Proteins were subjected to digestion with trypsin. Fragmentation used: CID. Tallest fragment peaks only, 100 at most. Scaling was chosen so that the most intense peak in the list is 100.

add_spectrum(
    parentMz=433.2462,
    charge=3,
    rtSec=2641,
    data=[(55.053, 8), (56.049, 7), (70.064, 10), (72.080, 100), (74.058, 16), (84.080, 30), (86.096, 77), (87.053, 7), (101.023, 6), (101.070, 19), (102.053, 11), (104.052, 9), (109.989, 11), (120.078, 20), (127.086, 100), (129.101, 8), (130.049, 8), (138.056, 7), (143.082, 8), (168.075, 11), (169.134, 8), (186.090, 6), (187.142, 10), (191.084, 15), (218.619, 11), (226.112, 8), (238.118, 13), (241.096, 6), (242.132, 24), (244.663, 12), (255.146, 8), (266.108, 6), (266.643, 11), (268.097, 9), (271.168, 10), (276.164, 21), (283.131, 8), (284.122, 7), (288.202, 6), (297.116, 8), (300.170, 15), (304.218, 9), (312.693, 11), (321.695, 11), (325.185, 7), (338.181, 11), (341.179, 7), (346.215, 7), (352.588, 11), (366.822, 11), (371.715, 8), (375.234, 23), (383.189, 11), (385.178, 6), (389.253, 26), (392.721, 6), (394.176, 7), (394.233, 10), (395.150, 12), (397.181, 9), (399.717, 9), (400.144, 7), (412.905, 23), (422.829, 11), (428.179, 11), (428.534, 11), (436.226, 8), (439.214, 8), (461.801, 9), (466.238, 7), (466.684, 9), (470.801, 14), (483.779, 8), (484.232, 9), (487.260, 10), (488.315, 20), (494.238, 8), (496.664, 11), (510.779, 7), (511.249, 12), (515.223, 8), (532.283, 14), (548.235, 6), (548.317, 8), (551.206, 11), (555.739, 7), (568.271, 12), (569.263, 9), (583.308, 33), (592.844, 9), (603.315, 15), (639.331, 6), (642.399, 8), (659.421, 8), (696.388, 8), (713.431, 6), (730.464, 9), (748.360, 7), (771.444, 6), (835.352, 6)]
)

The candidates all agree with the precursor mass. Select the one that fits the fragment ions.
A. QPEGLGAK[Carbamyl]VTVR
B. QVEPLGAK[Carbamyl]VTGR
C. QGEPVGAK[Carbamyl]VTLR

C, that is, QGEPVGAK[Carbamyl]VTLR.

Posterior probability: 0.90
Ion assignments: 70.064 [Imm-P]; 72.080 [Imm-V]; 86.096 [Imm-L/I]; 101.070 [a(1)]; 168.075 [b(2)-H2O]; 186.090 [b(2)]; 244.663 [y(4)(2+)]; 284.122 [internal GEP]; 288.202 [y(2)]; 297.116 [b(3)-H2O]; 321.695 [y(5)-NH3(2+)]; 325.185 [internal PVGA]; 389.253 [y(3)]; 394.176 [b(4)-H2O]; 395.150 [b(4)-NH3]; 488.315 [y(4)]; 511.249 [b(5)]; 548.317 [y(10)-NH3(2+)]; 568.271 [b(6)]; 642.399 [y(5)-NH3]; 659.421 [y(5)]; 713.431 [y(6)-NH3]; 730.464 [y(6)]